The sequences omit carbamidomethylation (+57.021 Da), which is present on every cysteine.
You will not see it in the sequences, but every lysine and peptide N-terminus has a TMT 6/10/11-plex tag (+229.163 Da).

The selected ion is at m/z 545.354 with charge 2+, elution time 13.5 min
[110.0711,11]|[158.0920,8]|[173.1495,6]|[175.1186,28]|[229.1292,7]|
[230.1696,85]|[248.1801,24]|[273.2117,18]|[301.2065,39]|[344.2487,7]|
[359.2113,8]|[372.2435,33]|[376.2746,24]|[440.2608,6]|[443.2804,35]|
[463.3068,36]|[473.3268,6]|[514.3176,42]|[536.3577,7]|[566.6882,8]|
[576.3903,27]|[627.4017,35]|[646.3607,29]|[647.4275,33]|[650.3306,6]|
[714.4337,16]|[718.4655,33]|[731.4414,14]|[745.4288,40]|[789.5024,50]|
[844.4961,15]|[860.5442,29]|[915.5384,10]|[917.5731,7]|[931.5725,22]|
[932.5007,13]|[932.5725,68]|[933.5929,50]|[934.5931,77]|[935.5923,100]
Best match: AAAALSK 0.99
PTMs: only the fixed ones
Monoisotopic mass: 1088.6959 Da
From protein: Nascent polypeptide-associated complex subunit alpha-like UBA domain-containing protein (CTHT_0058830, G0SCY6)
Protein's organism: Chaetomium thermophilum
Observed mass: 1088.693 Da
Stretches of unproven order: none
Explained peaks:
[110.0711,11] (?)|[158.0920,8] (?)|[173.1495,6] (?)|[175.1186,28] (?)|[229.1292,7] (?)|
[230.1696,85] (intact tag)|[248.1801,24] (?)|[273.2117,18] (a1)|[301.2065,39] (b1)|[344.2487,7] (a2)|
[359.2113,8] (?)|[372.2435,33] (b2)|[376.2746,24] (y1)|[440.2608,6] (?)|[443.2804,35] (b3)|
[463.3068,36] (y2)|[473.3268,6] (?)|[514.3176,42] (b4)|[536.3577,7] (?)|[566.6882,8] (?)|
[576.3903,27] (y3)|[627.4017,35] (b5)|[646.3607,29] (?)|[647.4275,33] (y4)|[650.3306,6] (?)|
[714.4337,16] (b6)|[718.4655,33] (y5)|[731.4414,14] (?)|[745.4288,40] (?)|[789.5024,50] (y6)|
[844.4961,15] (?)|[860.5442,29] (?)|[915.5384,10] (?)|[917.5731,7] (?)|[931.5725,22] (?)|
[932.5007,13] (?)|[932.5725,68] (?)|[933.5929,50] (?)|[934.5931,77] (?)|[935.5923,100] (?)
Another precursor seems to contribute: ESSLVVAR/2 at m/z 545.33, with y1 175.1186, b4 646.3607, y7 731.4414, b5 745.4288, b6 844.4961, b7 915.5384

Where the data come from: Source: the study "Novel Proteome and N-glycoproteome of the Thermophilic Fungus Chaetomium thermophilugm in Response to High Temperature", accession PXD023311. The sample is from Thermochaetoides thermophila. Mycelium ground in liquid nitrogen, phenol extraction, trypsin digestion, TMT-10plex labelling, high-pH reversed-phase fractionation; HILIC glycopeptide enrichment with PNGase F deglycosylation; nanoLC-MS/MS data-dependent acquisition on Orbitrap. The sample: strain: CGMCC 3.17990; material: mycelium; medium: CCM medium; time: 3 days growth; temperature: 30, 50 and 55 °C mixed in one TMT set; fraction: 18. Protease: trypsin. These are HCD spectra acquired on Q Exactive Plus.